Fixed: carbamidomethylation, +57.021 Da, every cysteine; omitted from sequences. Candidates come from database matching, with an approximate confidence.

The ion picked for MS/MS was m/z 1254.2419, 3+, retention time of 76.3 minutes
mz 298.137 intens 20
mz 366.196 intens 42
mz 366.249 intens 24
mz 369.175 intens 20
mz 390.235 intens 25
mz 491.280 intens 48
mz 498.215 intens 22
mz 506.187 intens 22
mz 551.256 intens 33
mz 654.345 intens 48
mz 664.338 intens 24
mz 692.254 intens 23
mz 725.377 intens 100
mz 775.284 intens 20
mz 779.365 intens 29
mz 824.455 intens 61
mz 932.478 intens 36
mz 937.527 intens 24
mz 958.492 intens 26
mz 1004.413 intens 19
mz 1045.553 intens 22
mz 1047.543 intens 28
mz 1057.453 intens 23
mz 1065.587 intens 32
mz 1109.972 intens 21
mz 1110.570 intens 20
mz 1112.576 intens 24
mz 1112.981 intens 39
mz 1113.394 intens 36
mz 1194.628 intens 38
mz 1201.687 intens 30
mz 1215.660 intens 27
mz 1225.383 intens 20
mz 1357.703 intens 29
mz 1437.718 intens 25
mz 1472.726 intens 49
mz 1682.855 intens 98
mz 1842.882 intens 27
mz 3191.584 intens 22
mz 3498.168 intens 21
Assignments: 390.24 is y4; 491.28 is y5 +T; 654.35 is y6 +Y; 725.38 is y7 +A; 824.46 is y8 +V; 937.53 is y9 +L; 1065.59 is y10 +Q; 1194.63 is y11 +E; 1357.70 is y12 +Y; 1472.73 is y13 +D; 1682.86 is y15 +PI; 1842.88 is y16 +C; 506.19 is b4; 692.25 is b6 +DA; 775.28 is b7-H2O; 1004.41 is b9-H2O; 298.14 is PAE internal; 369.18 is PAEA internal; 498.22 is PAEAE internal
Plausible peptides:
#1 DFNEDATTQPAEAETLANCPIDYEQLVAYTGSVK - very likely, 90%
Modifications: only the fixed ones
Monoisotopic mass: 3759.7098 Da
Error: -1.6 ppm
Source protein: Coilin (COIL, Q8RWK8)
Organism: Arabidopsis thaliana
Termini: one end was not made by the enzyme

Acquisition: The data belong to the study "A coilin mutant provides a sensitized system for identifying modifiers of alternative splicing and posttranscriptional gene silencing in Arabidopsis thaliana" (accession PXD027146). Sample organism: Arabidopsis thaliana. Experimental condition: strain: Col-0; material: seedlings; time: 2 weeks old. The sample was digested using trypsin. Instrument: Q Exactive; fragmentation: HCD.